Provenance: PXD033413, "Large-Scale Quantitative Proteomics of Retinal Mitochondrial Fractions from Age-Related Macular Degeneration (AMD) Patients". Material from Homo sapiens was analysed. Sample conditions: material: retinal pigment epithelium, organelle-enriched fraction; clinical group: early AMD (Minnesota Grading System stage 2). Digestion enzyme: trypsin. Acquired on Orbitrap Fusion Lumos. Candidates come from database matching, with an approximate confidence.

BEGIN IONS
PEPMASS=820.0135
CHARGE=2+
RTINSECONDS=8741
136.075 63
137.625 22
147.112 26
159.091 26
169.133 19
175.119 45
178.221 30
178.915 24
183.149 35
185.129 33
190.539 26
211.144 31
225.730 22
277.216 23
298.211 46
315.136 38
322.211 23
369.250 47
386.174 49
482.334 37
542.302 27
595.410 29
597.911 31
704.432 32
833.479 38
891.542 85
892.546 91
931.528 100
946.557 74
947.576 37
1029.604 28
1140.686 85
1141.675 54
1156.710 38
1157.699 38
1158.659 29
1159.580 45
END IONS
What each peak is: y1 at 147.112 | b2 at 185.129 | b3 at 298.211 | b5 at 482.334 | internal PMSLL at 542.302 | b6 at 595.410 | y9 at 931.528 | y11-NH3 at 1140.686 | y11 at 1157.699
Top candidate: AILLAILPMSLLSVGK (prob. 85%)
Precursor mass error: -1.8 ppm; Intensity explained: 28%; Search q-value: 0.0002; Residues the ladder does not order: A1-I2, L4-A5, P8-G15